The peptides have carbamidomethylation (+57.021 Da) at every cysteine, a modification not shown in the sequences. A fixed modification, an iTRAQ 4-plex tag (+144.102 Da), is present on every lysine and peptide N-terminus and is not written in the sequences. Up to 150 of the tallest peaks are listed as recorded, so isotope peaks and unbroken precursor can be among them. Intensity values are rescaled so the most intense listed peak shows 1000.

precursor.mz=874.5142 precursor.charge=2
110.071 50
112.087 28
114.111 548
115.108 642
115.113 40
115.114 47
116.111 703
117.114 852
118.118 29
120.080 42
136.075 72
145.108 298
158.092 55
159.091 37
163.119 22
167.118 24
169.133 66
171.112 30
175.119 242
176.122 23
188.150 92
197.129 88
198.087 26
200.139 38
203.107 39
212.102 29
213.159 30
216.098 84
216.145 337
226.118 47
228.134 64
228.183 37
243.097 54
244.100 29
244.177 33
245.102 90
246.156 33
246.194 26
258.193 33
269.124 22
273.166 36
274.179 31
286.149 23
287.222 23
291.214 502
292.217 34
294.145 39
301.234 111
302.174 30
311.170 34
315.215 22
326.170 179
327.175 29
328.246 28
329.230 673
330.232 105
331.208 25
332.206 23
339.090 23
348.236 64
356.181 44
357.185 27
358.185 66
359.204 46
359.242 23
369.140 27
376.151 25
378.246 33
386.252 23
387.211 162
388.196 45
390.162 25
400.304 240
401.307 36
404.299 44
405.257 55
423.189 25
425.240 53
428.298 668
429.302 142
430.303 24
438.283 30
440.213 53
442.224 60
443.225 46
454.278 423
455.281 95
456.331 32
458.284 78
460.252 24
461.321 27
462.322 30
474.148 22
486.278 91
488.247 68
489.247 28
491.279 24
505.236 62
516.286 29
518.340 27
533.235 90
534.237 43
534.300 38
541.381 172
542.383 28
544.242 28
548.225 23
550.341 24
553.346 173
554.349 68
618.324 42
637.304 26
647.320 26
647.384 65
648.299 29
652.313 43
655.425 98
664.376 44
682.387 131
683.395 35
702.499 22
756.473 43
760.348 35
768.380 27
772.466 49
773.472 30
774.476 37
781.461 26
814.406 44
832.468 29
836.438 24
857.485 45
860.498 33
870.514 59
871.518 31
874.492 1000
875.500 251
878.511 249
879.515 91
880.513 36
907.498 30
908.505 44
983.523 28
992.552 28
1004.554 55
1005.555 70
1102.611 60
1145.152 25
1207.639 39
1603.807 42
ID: ALVINTNPVEVYK
Confidence: 99%
Not ruled out: nothing close
PTMs: only the fixed ones
Molecular formula: C75[13C]6H134N18[15N]2O22
Theoretical neutral mass: 1747.0124 Da
Share of listed intensity explained: 64%
Bond coverage: 12 of 12
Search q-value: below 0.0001
Residues whose order the peaks leave open: none
Annotation: 114.111 is tag reporter | 115.108 is tag reporter | 115.113 is tag reporter | 115.114 is tag reporter | 116.111 is tag reporter | 117.114 is tag reporter | 118.118 is tag reporter isotope | 136.075 is Y immonium | 145.108 is tag ion | 169.133 is int PV-CO | 188.150 is a1 | 197.129 is int PV | 198.087 is int NT-H2O | 200.139 is int IN-CO | 212.102 is int NP | 213.159 is int LV | 216.098 is int NT | 216.145 is b1 | 228.134 is int IN | 291.214 is y1 | 292.217 is y1 isotope | 301.234 is a2 | 311.170 is int NPV | 326.170 is int PVE | 327.175 is int PVE isotope | 329.230 is b2 | 330.232 is b2 isotope | 400.304 is a3 | 401.307 is a3 isotope | 425.240 is int PVEV | 428.298 is b3 | 429.302 is b3 isotope | 430.303 is b3 2nd isotope | 440.213 is int NPVE | 443.225 is int INTN | 454.278 is y2 | 455.281 is y2 isotope | 541.381 is b4 | 542.383 is b4 isotope | 553.346 is y3 | 554.349 is y3 isotope | 655.425 is b5 | 664.376 is y4-H2O | 682.387 is y4 | 683.395 is y4 isotope | 756.473 is b6 | 781.461 is y5 | 860.498 is y6-H2O | 870.514 is b7 | 871.518 is b7 isotope | 878.511 is y6 | 879.515 is y6 isotope | 880.513 is y6 2nd isotope | 992.552 is y7 | 1207.639 is y9

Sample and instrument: Species sampled: Mus musculus. The sample: material: sperm; itraq mix: Cmtm4 knockout and wild type. Proteins were proteolysed with trypsin. For these measurements the instrument was Q Exactive.